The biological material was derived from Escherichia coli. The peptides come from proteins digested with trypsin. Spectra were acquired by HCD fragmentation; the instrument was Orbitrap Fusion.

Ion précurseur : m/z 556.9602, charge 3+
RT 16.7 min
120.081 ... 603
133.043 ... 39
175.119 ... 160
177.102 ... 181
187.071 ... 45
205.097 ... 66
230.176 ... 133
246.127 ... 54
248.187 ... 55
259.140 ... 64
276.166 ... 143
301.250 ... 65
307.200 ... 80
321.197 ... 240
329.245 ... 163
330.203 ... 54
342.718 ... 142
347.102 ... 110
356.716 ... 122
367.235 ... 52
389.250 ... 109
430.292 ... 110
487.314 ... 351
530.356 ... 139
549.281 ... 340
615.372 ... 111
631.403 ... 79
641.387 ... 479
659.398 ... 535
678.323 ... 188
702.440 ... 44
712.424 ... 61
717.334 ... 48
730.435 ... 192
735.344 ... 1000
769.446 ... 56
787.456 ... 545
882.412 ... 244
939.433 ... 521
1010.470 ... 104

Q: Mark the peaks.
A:
175.12: y(1) +R
276.17: y(2) +T
389.25: y(3) +I
549.28: y(4) +C(+57.02)
678.32: y(5) +E
735.34: y(6) +G
882.41: y(7) +F
939.43: y(8) +G
1010.47: y(9) +A
659.40: b(5)
730.44: b(6) +A
787.46: b(7) +G
259.14: y(2)-17
717.33: y(6)-18
641.39: b(5)-18
712.42: b(6)-18
769.45: b(7)-18
177.10: int. GF-28
187.07: int. GE
205.10: int. GF
347.10: int. GEC(+57.02)
120.08: imm. F
133.04: imm. C(cam)

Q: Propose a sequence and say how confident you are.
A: (+229.16)-VTGATAGFGEC(+57.02)ITR - secure

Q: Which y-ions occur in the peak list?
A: y1, y2, y3, y4, y5, y6, y7, y8 and y9.

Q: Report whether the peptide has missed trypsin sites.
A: Missed cleavages: none.

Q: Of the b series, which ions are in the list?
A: b5, b6 and b7.

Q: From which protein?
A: NADP-dependent 3-hydroxy acid dehydrogenase YdfG (ydfG, Q8X505), residues 5 to 18.